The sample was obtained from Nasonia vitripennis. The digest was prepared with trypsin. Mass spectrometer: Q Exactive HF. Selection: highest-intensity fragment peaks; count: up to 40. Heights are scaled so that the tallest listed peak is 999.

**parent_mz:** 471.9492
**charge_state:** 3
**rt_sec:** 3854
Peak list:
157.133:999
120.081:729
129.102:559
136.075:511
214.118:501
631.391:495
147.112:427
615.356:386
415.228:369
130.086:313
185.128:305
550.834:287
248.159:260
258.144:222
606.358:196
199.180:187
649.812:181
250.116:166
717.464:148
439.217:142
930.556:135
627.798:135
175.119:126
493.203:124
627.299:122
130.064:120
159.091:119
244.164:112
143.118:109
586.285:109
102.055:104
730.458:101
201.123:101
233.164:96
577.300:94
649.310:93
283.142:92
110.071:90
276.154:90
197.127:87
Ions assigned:
102.055: imm(E)
129.102: y1-H2O
130.086: y1-NH3
147.112: y1
157.133: a2
185.128: b2
248.159: y2
550.834: y10^2
606.358: y11-H2O^2
615.356: y11^2
930.556: y8
Likeliest peptide: ALEGINVKDLITK - almost certain, 99%
Chemical formula: C63H112N16O20
Error: +1.3 ppm
Share of listed intensity explained: 42%
Species: Nasonia vitripennis
Residues whose order the peaks leave open: A1-L2, G4-I5, N6-I11